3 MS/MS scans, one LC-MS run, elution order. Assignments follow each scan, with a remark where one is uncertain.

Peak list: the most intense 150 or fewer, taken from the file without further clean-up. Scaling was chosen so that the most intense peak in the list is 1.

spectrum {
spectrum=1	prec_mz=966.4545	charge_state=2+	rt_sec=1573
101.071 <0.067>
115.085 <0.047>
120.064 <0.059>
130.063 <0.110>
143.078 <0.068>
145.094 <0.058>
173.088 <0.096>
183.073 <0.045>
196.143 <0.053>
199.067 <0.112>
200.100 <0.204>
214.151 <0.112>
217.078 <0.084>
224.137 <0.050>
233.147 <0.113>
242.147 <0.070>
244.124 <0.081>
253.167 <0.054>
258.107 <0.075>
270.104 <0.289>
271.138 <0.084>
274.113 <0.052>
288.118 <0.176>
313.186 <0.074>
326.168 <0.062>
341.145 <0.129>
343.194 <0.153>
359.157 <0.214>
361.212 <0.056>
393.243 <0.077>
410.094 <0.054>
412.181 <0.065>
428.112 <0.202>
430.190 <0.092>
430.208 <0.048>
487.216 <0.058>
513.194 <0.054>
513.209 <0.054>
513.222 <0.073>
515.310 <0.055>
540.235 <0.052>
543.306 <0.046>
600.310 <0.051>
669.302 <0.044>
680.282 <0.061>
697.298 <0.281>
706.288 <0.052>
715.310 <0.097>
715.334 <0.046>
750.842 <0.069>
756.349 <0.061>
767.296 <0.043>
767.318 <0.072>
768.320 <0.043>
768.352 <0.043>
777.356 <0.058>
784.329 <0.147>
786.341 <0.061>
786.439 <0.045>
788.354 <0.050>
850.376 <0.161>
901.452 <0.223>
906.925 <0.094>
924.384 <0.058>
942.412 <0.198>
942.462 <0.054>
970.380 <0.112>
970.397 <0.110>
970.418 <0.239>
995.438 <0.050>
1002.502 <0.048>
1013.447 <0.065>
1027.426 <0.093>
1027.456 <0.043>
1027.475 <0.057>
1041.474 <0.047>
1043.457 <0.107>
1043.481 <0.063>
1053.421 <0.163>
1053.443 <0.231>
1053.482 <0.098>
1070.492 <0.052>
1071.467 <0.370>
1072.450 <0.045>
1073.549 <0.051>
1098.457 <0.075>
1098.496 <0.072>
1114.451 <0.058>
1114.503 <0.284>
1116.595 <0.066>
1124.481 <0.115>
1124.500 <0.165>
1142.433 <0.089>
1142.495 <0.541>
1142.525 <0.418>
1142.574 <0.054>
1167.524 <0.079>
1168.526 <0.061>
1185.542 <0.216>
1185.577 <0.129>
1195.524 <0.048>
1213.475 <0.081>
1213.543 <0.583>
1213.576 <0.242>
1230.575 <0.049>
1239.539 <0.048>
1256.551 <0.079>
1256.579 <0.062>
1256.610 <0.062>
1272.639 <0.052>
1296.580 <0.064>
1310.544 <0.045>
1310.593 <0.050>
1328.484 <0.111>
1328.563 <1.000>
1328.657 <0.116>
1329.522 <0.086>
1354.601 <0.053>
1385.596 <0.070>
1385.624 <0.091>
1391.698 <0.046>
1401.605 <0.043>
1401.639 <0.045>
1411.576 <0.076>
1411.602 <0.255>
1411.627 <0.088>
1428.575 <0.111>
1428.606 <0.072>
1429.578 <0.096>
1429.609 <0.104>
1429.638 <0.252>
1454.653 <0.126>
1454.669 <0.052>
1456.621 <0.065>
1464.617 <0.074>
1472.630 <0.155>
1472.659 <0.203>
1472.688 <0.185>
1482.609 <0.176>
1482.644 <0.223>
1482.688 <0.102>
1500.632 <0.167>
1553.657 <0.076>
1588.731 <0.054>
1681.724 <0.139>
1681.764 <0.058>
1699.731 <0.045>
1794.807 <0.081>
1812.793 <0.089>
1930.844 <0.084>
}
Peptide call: no reliable match

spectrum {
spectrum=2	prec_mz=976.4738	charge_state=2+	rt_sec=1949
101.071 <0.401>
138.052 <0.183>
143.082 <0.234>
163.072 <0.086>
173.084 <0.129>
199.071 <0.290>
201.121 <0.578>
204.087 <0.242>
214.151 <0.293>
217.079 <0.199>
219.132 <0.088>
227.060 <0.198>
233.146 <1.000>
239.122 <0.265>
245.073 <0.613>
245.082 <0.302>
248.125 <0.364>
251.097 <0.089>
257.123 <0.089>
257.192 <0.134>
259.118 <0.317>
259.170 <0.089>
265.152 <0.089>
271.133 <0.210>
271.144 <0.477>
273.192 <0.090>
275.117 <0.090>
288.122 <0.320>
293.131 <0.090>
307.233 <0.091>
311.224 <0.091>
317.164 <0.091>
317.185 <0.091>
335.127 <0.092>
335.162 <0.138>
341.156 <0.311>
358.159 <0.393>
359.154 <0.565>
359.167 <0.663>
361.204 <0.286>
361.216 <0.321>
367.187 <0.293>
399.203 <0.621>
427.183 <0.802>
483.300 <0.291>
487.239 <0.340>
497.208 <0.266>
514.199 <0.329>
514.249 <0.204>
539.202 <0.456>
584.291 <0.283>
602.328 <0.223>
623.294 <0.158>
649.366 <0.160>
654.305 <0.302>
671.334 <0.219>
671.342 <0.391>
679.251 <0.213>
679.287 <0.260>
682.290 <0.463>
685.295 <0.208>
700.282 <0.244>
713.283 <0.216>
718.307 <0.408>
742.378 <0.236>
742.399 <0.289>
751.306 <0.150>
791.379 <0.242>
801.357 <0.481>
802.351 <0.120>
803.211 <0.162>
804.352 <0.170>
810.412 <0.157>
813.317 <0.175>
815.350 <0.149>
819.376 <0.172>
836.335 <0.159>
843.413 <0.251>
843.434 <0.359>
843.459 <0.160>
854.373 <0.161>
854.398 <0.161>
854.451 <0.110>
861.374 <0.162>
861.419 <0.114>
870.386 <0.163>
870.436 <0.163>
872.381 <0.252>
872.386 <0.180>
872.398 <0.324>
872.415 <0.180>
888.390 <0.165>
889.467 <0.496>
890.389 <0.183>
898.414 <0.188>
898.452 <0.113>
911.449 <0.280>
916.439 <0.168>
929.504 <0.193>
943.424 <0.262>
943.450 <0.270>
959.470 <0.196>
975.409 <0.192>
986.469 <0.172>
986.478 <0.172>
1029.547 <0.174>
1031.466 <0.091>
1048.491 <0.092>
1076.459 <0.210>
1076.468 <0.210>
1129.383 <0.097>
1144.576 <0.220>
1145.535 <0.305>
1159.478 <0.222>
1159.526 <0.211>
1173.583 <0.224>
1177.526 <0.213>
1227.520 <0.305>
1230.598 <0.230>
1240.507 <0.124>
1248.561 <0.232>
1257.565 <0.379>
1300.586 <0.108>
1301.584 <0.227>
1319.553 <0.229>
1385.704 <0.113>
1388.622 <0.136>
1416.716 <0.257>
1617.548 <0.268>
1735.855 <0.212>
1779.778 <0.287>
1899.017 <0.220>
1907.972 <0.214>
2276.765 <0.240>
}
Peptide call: unknown

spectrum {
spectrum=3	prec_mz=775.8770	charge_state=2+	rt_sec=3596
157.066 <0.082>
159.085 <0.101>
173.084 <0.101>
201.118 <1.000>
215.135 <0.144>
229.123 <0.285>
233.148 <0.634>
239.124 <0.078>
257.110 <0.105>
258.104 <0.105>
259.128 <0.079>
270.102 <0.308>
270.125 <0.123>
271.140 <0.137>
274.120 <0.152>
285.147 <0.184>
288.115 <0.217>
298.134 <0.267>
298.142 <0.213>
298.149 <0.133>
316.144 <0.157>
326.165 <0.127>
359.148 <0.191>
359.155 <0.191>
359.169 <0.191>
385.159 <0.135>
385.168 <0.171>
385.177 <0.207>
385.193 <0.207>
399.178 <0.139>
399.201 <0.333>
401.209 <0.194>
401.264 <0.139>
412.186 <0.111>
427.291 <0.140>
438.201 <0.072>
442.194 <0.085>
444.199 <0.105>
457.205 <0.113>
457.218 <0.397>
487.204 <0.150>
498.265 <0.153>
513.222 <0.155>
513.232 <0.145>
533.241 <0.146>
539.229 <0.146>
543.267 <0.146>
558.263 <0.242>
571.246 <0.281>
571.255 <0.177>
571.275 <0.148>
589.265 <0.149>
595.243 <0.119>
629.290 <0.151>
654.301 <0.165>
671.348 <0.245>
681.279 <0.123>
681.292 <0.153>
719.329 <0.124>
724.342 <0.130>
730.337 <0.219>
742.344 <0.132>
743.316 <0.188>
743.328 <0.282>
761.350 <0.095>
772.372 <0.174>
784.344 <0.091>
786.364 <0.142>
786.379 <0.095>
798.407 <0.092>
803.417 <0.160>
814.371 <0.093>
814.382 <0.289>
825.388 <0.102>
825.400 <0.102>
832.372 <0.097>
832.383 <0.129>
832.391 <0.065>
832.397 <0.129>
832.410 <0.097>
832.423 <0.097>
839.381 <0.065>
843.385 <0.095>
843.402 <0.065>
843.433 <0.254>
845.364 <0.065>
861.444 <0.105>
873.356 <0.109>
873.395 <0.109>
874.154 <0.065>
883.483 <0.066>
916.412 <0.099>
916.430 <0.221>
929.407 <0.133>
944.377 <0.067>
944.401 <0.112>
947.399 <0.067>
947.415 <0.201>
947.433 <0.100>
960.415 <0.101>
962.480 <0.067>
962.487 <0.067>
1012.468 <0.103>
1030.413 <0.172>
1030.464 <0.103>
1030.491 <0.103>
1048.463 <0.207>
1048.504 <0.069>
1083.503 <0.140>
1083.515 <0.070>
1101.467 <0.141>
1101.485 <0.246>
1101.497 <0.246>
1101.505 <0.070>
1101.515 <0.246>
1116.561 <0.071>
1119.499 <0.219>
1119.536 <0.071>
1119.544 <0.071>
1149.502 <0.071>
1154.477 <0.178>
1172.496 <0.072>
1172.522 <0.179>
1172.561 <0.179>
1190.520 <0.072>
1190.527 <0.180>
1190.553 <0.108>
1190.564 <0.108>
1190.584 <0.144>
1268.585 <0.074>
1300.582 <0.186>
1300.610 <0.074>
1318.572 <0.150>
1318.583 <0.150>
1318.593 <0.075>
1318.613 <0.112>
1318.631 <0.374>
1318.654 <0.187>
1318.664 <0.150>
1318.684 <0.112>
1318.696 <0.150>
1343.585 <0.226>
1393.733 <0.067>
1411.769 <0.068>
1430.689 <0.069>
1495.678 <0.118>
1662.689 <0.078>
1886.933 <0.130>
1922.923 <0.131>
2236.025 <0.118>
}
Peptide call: no peptide assigned

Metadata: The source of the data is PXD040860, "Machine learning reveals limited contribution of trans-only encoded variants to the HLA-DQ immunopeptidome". This one is from Homo sapiens. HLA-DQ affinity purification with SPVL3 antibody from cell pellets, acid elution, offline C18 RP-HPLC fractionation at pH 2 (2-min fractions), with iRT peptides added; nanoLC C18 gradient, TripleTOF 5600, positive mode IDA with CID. Sample conditions: run type: fraction series; strain: IHW09060; material: HLA-homozygous B lymphoblastoid cells; medium: RPMI with 15% fetal bovine serum and sodium pyruvate; extract: HLA-DQ-bound peptides (SPVL3 antibody affinity eluate); fraction: RP-HPLC fraction 22. Peptides analyzed as is, no protease digest. Instrument | TripleTOF 5600.